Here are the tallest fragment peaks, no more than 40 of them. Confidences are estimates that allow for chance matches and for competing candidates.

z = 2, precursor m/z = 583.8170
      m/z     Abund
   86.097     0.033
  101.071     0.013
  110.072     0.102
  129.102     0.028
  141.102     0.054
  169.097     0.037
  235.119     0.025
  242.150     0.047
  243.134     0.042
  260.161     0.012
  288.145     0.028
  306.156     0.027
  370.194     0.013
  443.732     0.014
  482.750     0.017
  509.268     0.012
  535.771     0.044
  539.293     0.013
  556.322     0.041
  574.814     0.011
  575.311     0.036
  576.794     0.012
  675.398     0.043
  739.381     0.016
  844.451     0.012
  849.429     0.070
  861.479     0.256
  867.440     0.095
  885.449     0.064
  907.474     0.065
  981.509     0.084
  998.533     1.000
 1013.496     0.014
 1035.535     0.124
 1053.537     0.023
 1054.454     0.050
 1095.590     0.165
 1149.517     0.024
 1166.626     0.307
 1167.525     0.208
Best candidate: APHWRMKQL
Match probability: 0.99
Modifications: none | Error: +1.4 ppm | Matched intensity: 76% | Bond coverage: 6 of 8 | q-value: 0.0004 | From protein: F-box/LRR-repeat protein 5 (FBXL5, Q9UKA1) | Protein's organism: Homo sapiens | Neutral mass: 1165.619 Da | Residues the ladder does not order: R5-K7
Ions assigned: 86.10 imm L/I | 101.07 imm Q | 110.07 imm H | 141.10 a2 | 169.10 b2 | 235.12 internal-PH | 242.15 y2-H2O | 243.13 y2-NH3 | 260.16 y2 | 288.15 b3-H2O | 306.16 b3 | 509.27 b8-H2O^2 | 574.81 precursor-H2O^2 | 675.40 y5 | 844.45 y6-NH3 | 861.48 y6 | 907.47 b7 | 981.51 y7-NH3 | 998.53 y7 | 1035.54 b8 | 1095.59 y8 | 1166.63 precursor

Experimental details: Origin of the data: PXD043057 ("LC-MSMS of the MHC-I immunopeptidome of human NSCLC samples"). Sample organism: Homo sapiens. The sample: material: lung tumor tissue; clinical group: non-small cell lung carcinoma; extract: MHC class I immunoprecipitation (W6/32), eluted peptides. No protease step here; the peptides were measured undigested. For these measurements the instrument was orbitrap.